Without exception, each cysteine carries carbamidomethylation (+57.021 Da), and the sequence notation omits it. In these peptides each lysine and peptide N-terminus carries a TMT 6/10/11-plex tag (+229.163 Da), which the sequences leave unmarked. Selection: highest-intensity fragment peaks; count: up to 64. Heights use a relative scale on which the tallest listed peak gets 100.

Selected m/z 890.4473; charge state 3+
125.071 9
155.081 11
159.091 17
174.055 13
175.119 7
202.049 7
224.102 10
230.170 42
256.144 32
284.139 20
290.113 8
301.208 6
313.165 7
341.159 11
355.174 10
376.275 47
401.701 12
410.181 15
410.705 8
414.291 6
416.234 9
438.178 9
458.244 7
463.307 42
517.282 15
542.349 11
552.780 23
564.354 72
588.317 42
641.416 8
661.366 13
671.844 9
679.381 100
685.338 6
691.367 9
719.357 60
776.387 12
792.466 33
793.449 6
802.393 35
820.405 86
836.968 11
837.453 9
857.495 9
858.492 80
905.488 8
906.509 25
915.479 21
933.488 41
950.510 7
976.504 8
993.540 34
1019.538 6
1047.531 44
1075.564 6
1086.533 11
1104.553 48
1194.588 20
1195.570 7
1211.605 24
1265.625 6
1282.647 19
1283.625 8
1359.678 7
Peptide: GETAMTINGPWAW[Dioxidation]SNIDTSK [strong, 90%]
Theoretical neutral mass: 2668.3209 Da
Backbone bonds with an ion: 17 of 19
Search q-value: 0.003
Protein match: Maltose/maltodextrin-binding periplasmic protein (malE, P0AEX9)
Position in protein: 246-265
Order not shown by the fragments: G1-E2, P10-W11
Fragment assignments:
155.081 int. GP
159.091 W immonium
230.170 tag ion
256.144 int. PW-CO
284.139 int. PW
290.113 int. AW[Dioxidation]
341.159 int. GPW
355.174 int. PWA
376.275 y1
416.234 b2
463.307 y2
517.282 b3
564.354 y3
588.317 b4
661.366 y4-H2O
679.381 y4
691.367 a5
719.357 b5
792.466 y5
802.393 b6-H2O
820.405 b6
905.488 a7
906.509 y6
915.479 b7-H2O
933.488 b7
976.504 y7-NH3
993.540 y7
1019.538 a8
1047.531 b8
1086.533 b9-H2O
1104.553 b9
1194.588 y8-NH3
1211.605 y8
1265.625 y9-NH3
1282.647 y9

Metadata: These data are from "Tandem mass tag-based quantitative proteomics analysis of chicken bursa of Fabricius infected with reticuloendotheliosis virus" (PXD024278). The sample is from Gallus gallus. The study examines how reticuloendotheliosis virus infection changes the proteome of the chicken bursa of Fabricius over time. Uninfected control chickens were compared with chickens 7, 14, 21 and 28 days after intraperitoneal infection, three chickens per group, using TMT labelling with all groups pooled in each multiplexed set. Experimental condition: strain: specific-pathogen-free chicken; material: bursa of Fabricius; fraction: 5. Digestion: trypsin. Spectra were acquired by HCD fragmentation; the instrument was Q Exactive Plus.